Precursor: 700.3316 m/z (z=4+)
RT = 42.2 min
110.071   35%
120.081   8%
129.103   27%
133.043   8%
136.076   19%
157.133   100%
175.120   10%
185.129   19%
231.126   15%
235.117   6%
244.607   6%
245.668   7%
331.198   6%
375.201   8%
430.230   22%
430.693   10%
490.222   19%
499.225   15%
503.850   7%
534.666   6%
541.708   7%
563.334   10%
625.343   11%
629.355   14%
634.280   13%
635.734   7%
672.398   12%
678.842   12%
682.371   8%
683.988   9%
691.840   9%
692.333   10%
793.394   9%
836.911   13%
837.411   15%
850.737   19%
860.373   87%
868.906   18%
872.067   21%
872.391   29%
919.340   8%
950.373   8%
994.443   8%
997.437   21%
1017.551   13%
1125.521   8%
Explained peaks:
mz,ion
175.120,y(1)
375.201,y(3)
490.222,y(4)
634.280,y(6)
860.373,y(8)
430.693,y(8)++
997.437,y(9)
499.225,y(9)++
1125.521,y(10)
872.067,y(22)+++
185.129,b(2)
692.333,y(12)-H2O++
157.133,a(2)
110.071,Imm-H
136.076,Imm-Y
Sequence: AISSNM[Oxidation]REDITYLYKHPEGSDAER - good, 90%
Formula: C118H184N34O43S | Explained intensity: 52% | Cleavages seen: 8 of 23 | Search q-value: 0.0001 | Source protein: Protein-glutamine gamma-glutamyltransferase K (TGM1, P22735) | Species: Homo sapiens | Order not fixed by the main ion series: A1-I2, S3-Y14, P17-E18, G19-S20, A22-E23

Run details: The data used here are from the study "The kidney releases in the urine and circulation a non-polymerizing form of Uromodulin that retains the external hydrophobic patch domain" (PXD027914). The sample is from Homo sapiens. Recorded for this sample: material: urine; method: Orbitrap Exploris 480, FAIMS 3 compensation voltages, 180 min gradient. Digestion: trypsin. Peptides were fragmented with HCD.